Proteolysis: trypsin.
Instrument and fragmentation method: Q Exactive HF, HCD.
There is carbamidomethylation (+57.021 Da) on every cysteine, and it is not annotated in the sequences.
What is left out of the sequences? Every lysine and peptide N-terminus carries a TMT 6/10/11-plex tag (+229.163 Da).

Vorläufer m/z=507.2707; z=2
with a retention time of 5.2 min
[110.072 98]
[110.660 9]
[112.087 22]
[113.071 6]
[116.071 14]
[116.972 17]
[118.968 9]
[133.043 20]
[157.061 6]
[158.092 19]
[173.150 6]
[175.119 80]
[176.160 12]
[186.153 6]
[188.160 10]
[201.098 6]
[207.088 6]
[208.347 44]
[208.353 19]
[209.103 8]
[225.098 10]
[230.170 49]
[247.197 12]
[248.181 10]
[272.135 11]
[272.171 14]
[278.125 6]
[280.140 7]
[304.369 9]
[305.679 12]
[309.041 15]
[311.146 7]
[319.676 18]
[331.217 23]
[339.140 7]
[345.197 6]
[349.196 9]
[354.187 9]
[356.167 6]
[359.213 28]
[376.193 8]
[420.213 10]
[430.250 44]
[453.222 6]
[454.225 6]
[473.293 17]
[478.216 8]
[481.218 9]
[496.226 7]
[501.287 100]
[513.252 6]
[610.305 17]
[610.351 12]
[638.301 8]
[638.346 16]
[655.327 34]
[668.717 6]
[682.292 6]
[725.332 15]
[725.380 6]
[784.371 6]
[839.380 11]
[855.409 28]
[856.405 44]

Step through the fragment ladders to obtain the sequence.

The neutral mass is 1012.527 Da for the 2+ precursor at m/z 507.2707.

y ladder, starting at 19.018 for water plus a proton, read from the C-terminus:
y1 175.119: +156.101 = R
y3 376.193: +201.074 = perhaps N + S (order unknown)
y4 513.252: +137.059 = H
y6 655.327: +142.075 = possibly A + A
From: last y ion; to: whole peptide (MH+); difference: 358.21 = E with the terminal +229.16

The b series is read from the N-terminus and starts from a proton (1.007):
b1 359.213: +358.206 = E with the terminal +229.16
b2 430.250: +71.037 = A
b3 501.287: +71.037 = A
b4 638.346: +137.059 = H
b5 725.380: +87.034 = S
Final b -> MH+ less water: 270.14 = perhaps N + R (order unknown)

Between the cleavages of b 725.380 and y 175.119, by the precursor mass: 114.04 = N

This spectrum was matched to EAAHSNR, which has a computed mass of 1012.525 Da.

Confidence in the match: 0.99
Peak identities: H immonium = 110.072; R-NH3 immonium = 112.087; y1-NH3 = 158.092; y1 = 175.119; internal-HS-H2O = 207.088; internal-AH = 209.103; internal-HS = 225.098; whole tag = 230.170; y2-NH3 = 272.135; internal-AAH = 280.140; b4++ = 319.676; a1 = 331.217; internal-HSN = 339.140; b5-H2O++ = 354.187; b1 = 359.213; y3 = 376.193; b6++ = 420.213; b2 = 430.250; a3 = 473.293; y4-NH3 = 496.226; b3 = 501.287; y4 = 513.252; a4 = 610.351; y6-NH3 = 638.301; b4 = 638.346; y6 = 655.327; b5 = 725.380